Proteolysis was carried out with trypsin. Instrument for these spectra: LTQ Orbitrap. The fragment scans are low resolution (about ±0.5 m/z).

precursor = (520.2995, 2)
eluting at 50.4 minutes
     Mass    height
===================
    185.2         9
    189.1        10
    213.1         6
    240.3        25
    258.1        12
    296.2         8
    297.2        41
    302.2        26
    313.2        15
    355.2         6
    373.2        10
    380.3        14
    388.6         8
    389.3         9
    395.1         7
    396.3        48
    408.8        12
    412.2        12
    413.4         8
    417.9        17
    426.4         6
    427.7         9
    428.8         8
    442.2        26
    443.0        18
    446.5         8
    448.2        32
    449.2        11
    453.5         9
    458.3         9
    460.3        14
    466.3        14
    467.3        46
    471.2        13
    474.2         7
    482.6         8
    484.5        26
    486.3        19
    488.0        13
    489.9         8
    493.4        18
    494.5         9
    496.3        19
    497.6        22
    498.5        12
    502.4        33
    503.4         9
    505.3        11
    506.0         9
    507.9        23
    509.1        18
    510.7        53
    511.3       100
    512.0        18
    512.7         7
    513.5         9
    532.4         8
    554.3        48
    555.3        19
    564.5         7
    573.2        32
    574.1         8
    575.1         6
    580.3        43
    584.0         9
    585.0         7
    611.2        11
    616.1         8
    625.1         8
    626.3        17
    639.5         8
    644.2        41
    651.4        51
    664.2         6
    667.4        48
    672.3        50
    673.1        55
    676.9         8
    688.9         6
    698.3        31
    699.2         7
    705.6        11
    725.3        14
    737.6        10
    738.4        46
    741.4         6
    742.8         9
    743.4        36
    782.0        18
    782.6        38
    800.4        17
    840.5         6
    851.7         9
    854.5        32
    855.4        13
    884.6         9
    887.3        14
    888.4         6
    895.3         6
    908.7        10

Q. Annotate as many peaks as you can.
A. 240.3 y2 +SK(+6.02), 297.2 y3 +G, 396.3 y4 +V, 467.3 y5 +A, 580.3 y6 +L, 651.4 y7 +A, 782.6 y8 +M, 448.2 y9++ +I, 258.1 b3 +GSI, 389.3 b4 +M, 460.3 b5 +A, 573.2 b6 +L, 644.2 b7 +A, 743.4 b8 +V, 800.4 b9 +G, 887.3 b10 +S, 442.2 b5-H2O, 626.3 b7-H2O, 511.3 prec-H2O++, 574.1 b6 13C, 888.4 b10 13C

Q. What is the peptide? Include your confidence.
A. GSIMALAVGSK(+6.02) 99%

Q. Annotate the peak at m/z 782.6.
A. The peak at m/z 782.6 belongs to y8, i.e. the last 8 residues (MALAVGSK), charge 1+.

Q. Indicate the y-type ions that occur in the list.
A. y2, y3, y4, y5, y6, y7, y8 and y9.